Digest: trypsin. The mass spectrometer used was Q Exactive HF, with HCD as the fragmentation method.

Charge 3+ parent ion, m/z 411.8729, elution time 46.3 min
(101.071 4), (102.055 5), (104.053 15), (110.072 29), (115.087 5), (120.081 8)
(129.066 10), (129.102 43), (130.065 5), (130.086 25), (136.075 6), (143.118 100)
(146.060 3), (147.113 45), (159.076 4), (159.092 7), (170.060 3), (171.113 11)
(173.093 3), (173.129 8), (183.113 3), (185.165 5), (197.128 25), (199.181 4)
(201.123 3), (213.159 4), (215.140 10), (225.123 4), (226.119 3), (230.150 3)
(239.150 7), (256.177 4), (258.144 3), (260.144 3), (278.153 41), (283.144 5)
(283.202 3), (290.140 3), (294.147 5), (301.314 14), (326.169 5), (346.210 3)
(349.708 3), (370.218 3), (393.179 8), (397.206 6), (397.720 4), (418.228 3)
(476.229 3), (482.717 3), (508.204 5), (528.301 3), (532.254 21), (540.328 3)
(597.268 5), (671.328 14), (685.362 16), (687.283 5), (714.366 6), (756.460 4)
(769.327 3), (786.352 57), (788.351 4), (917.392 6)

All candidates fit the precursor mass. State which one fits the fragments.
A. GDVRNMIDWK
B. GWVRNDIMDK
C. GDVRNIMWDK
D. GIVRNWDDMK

Selected: D, GIVRNWDDMK. Compare the matched b and y ions: 1 for A, 2 for B, 1 for C and 8 for D.

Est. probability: 0.99
Labelled peaks:
y1	147.113
y2	278.153
y3	393.179
y4	508.204
y7++	482.717
y8++	532.254
b2	171.113
b5	540.328
y1-H2O	129.102
y1-NH3	130.086
y2-H2O	260.144
a2	143.118
int. IV-CO	185.165
int. IV	213.159
int. VR	256.177
int. VRN	370.218
M immonium	104.053
W immonium	159.092